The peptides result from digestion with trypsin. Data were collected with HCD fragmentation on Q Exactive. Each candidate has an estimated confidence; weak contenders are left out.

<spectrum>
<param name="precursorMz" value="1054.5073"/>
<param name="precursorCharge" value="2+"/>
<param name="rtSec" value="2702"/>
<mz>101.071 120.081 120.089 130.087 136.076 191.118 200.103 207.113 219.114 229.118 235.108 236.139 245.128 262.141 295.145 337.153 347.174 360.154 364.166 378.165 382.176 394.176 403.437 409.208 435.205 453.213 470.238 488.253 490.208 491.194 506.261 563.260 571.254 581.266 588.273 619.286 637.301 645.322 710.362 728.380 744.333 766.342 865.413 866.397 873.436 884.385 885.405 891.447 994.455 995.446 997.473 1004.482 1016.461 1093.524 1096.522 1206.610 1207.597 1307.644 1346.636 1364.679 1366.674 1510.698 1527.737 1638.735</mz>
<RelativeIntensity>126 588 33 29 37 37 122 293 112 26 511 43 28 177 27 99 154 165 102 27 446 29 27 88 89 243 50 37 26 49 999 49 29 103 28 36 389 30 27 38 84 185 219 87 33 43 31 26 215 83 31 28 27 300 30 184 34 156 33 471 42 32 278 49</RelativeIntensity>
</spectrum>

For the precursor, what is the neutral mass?
A neutral mass of 2107.000 Da follows from (m/z − 1.00728) × 2.

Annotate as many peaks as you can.
mz,ion
506.261,y4
120.081,immonium F
235.108,b2
1364.679,y12
382.176,b3
637.301,y5
1093.524,y9
207.113,a2
1527.737,y13
453.213,b4
865.413,y7
994.455,y8
766.342,y6
1206.610,y10
262.141,y2
360.154,int(PFD)
1307.644,y11
347.174,int(FAQ)
101.071,immonium Q
200.103,int(AQ)
219.114,int(FA)
581.266,b5
364.166,b3-H2O
435.205,b4-H2O
409.208,y3
744.333,b6
491.194,int(MPFD)
563.260,b5-H2O
884.385,b8-H2O
191.118,int(FA-CO)
136.076,immonium Y
488.253,y4-H2O
619.286,y5-H2O
997.473,b9-H2O
645.322,y11-H2O 2+
130.087,y1-NH3
245.128,int(PF)
295.145,int(FF)
229.118,int(VE)

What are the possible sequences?
SFFAQYGTIVEVEMPFDK (prob. 99%)

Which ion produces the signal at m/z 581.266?
m/z 581.266, ion b5, the first 5 residues (SFFAQ), charge 1+.

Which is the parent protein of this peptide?
RRM domain-containing protein (ANN_23339, A0ABQ8SL96), residues 84 to 101.

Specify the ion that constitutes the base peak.
Peak m/z 506.261 -> y4: the last 4 residues (PFDK), charge 1+.

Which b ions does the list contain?
b2, b3, b4, b5 and b6.